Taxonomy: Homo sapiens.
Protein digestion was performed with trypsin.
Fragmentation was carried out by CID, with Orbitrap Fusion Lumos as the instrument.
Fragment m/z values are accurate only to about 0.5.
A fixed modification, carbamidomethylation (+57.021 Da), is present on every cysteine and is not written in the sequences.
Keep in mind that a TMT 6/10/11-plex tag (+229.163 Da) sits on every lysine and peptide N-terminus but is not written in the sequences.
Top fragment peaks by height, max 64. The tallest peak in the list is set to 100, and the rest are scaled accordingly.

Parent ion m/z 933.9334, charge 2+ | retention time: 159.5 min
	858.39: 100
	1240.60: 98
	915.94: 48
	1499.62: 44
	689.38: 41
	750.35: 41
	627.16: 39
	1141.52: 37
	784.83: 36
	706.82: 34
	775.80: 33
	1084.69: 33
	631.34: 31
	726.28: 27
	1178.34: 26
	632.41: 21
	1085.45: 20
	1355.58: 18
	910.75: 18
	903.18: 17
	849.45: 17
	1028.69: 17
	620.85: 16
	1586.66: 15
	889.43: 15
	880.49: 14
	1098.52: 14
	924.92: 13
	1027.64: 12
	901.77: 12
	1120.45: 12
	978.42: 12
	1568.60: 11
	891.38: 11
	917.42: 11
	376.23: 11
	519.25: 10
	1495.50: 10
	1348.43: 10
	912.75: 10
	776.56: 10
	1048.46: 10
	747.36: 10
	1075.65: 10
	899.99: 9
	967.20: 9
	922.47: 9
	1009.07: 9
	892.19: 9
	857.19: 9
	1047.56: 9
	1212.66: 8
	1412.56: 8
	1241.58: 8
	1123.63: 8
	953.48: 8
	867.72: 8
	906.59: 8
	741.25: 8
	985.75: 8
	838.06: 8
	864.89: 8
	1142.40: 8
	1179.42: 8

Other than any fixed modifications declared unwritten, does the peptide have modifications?
No modification to report.

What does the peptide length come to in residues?
The peptide has 16 residues.

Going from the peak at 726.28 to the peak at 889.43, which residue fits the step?
Delta = 163.15; match: tyrosine (Y) (residue mass 163.06).

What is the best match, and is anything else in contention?
AAFGISDSYVDGSSFD - 0.99

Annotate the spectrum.
b3 (519.25) | y6 (627.16) | b5 (689.38) | y7 (726.28) | y8 (889.43) | b7 (891.38) | precursor-H2O++ (924.92) | b8 (978.42) | b9 (1141.52) | b9 isotope (1142.40) | y11 (1178.34) | y11 isotope (1179.42) | b10 (1240.60) | b10 isotope (1241.58) | y13 (1348.43) | b11 (1355.58) | b12 (1412.56) | y14 (1495.50) | b13 (1499.62) | b14-H2O (1568.60) | b14 (1586.66)

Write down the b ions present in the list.
b3, b5, b7, b8, b9, b10, b11, b12, b13 and b14.